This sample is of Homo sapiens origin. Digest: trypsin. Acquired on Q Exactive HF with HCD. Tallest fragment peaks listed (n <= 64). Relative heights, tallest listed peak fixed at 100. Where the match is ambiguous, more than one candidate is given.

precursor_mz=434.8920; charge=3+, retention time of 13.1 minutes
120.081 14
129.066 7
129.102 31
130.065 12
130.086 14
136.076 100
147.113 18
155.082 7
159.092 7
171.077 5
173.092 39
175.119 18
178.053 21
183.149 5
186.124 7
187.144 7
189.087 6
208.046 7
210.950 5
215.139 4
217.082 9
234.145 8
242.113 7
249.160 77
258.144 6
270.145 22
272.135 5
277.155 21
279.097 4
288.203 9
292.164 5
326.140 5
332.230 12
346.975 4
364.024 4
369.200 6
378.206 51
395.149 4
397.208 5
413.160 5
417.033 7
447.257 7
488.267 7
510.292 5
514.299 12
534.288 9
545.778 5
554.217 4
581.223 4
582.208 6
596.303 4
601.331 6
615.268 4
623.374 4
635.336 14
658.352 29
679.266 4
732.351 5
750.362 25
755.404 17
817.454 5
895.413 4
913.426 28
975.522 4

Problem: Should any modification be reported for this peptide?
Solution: Yes, as follows: deamidation on N8.

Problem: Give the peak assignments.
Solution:
129.102,y1-H2O+
130.086,y1-NH3+
136.076,imm Y
147.113,y1+
171.077,int(TS-H2O)
186.124,int(GK)
189.087,int(TS)
217.082,int(DT)
249.160,a2+
277.155,b2+
279.097,int(YD)
332.230,y3+
447.257,y4+
534.288,y5+
635.336,y6+
732.351,y7-H2O+
750.362,y7+
895.413,y8-H2O+
913.426,y8+

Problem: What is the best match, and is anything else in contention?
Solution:
1) IYLYDTSN[Deamidated]GKK (prob. 99%)

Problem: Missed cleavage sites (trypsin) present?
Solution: Number missed: 1, directly after K10.

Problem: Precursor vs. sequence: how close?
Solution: Referenced to the computed m/z of 434.8907, the error is +2.9 ppm.

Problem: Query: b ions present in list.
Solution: b2.

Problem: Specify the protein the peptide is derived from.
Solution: Tudor and KH domain-containing protein (TDRKH, Q9Y2W6), residues 469 to 479.